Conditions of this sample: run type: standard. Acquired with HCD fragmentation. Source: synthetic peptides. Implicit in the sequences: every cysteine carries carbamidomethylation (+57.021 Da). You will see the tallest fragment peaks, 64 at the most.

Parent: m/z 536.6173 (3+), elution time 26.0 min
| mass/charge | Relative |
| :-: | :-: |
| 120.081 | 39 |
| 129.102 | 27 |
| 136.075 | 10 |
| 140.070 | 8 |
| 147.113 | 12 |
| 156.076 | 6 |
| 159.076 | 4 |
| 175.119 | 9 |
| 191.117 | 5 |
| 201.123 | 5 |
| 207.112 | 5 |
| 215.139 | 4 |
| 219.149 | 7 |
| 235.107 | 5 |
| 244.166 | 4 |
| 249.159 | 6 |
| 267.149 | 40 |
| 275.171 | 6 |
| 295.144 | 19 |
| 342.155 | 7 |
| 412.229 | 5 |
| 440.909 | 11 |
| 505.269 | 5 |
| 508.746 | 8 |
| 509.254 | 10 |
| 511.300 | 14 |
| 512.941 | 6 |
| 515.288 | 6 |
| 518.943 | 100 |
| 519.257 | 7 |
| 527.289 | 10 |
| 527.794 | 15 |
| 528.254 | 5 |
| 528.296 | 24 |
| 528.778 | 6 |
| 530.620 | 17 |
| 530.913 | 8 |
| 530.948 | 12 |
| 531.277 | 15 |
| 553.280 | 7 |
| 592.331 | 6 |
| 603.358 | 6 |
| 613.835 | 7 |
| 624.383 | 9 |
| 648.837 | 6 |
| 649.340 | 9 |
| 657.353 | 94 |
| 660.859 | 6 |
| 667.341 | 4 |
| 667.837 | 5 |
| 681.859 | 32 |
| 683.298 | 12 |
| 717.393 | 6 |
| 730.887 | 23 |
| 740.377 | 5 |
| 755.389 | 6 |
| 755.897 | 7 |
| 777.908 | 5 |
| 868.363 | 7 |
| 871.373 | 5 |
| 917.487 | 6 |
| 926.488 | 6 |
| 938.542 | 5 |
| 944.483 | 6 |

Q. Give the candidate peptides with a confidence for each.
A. FFSCKSNLIVHQK (confidence 99%)

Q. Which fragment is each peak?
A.
- 147.113: y1
- 275.171: y2
- 412.229: y3
- 511.300: y4
- 624.383: y5
- 938.542: y8
- 613.835: y10++
- 657.353: y11++
- 730.887: y12++
- 295.144: b2
- 871.373: b7
- 667.341: b11++
- 129.102: y1-H2O
- 648.837: y11-NH3++
- 267.149: a2
- 120.081: imm F
- 649.340: y11-NH3++ isotope
- 667.837: b11++ isotope

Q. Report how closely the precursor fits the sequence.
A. Theoretical m/z 536.6169; mass error +0.7 ppm.

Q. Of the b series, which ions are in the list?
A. b2, b7 and b11.

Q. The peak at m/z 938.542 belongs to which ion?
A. The peak at m/z 938.542 is assigned to y8, which represents the last 8 residues (SNLIVHQK), charge 1+.

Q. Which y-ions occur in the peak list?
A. y1, y2, y3, y4, y5, y8, y10, y11 and y12.